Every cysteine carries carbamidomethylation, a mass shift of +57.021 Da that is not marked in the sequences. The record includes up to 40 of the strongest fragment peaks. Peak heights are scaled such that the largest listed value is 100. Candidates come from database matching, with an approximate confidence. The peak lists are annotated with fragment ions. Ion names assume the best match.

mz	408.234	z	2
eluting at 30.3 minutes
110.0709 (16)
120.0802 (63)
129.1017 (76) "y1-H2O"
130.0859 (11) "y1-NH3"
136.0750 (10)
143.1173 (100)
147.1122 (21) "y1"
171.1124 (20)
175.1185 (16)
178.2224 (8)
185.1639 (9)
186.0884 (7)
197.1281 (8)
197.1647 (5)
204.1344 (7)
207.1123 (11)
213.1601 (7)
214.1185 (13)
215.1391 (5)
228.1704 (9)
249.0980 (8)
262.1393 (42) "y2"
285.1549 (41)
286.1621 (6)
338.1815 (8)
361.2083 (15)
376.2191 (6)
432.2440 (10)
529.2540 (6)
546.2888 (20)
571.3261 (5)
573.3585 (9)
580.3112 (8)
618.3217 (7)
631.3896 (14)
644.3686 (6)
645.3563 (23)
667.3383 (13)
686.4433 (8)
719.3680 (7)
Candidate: KGAVPTDK
Confidence: moderate, 65%
Could also be: ANVVTSPK (very low, 5%)
More than one peptide fits the precursor and some of the fragments.

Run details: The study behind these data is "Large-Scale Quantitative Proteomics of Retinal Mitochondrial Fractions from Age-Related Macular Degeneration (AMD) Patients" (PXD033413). organism=Homo sapiens. The protease used was trypsin. Tandem mass spectra were obtained on Orbitrap Fusion Lumos.